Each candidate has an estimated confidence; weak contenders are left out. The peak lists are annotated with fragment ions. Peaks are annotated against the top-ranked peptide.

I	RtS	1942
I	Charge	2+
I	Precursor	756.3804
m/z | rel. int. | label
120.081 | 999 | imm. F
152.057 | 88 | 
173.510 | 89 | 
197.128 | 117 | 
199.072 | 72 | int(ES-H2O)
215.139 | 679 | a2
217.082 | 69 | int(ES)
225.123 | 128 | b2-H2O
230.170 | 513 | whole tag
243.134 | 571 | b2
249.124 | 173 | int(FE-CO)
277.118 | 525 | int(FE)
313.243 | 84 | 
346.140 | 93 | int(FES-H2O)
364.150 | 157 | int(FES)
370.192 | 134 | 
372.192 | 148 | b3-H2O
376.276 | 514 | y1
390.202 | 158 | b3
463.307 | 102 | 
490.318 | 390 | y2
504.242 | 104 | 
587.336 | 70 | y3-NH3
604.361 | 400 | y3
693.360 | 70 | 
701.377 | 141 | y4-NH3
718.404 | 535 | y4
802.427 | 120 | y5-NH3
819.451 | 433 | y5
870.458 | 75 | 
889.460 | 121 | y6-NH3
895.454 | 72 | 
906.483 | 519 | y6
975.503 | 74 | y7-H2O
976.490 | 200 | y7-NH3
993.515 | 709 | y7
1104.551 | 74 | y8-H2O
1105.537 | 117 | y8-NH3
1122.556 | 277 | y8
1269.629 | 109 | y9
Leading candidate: ELFESSTNNNK(+229.16) [0.99]
Modified residues: a TMT 6/10/11-plex tag on K11 | Molecular formula: C61[13C]4H103N16[15N]O24 | Precursor error: -0.3 ppm | Intensity explained: 91% | Bonds covered: 9 of 10 | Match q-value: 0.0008 | Protein match: Unconventional myosin-VI (MYO6, Q9UM54) | Residues: 619-629 | Precursor neutral mass: 1510.746 Da

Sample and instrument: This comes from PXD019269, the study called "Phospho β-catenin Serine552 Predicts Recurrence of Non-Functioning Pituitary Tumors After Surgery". The analysed material came from Homo sapiens. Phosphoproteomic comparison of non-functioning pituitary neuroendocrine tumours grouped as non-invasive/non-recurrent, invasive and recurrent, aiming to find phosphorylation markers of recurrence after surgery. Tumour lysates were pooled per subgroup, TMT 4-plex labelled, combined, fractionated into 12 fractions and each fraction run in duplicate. The protease used was trypsin. Fragmentation was carried out by HCD, with LTQ Orbitrap as the instrument.